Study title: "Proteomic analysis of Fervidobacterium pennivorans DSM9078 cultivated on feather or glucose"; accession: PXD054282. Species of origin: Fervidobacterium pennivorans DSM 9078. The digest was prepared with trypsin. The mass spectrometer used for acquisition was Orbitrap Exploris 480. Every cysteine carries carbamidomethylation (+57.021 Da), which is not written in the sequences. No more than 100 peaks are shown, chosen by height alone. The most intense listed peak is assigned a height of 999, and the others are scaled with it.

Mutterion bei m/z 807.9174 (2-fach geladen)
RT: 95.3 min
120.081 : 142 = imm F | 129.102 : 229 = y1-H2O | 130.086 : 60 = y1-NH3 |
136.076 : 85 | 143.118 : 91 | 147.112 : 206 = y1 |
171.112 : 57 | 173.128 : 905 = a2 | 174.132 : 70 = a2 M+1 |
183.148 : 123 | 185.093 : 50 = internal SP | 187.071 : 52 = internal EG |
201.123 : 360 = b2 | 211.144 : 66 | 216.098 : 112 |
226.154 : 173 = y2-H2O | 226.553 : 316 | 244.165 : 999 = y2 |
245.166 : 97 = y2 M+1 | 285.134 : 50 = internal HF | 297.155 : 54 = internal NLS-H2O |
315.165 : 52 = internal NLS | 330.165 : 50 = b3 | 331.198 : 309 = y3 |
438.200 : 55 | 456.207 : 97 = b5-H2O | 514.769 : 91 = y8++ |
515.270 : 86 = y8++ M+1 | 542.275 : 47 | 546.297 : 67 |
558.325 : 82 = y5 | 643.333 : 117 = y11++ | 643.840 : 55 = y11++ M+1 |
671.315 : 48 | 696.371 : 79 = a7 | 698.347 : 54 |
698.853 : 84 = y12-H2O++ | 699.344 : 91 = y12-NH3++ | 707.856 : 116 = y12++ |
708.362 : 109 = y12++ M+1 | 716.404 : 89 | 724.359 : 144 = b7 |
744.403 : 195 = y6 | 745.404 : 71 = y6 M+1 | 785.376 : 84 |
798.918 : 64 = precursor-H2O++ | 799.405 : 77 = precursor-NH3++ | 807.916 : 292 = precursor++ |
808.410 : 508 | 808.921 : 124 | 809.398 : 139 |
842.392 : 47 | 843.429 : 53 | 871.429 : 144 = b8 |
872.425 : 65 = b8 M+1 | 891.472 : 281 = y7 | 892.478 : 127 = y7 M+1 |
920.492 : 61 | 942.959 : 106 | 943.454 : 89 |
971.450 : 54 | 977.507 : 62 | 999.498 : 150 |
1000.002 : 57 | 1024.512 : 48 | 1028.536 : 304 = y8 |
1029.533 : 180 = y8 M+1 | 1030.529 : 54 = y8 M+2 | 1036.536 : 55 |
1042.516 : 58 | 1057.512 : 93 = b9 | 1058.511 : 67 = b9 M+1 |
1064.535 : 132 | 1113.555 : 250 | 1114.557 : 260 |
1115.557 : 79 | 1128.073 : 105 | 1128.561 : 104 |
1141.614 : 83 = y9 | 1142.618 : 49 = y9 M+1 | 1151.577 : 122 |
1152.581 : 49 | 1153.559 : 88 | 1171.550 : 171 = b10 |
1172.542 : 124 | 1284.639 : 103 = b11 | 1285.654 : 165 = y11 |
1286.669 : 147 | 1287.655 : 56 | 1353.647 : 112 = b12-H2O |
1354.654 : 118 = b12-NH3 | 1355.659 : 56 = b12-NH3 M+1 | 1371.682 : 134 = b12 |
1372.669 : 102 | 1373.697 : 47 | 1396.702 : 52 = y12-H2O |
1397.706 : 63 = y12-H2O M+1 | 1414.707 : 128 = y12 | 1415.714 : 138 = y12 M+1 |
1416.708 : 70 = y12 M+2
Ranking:
1. SIEGSLHFWNLSPK: 99%
Mods: none
Calculated mass: 1613.8202 Da
Error: +0.0 ppm
Share of listed intensity explained: 65%
Backbone bonds with an ion: 11 of 13
Protein's organism: Fervidobacterium pennivorans
Measured neutral mass: 1613.820 Da
Termini: one end was not made by the enzyme
Order not fixed by the main ion series: S1-I2, G4-S5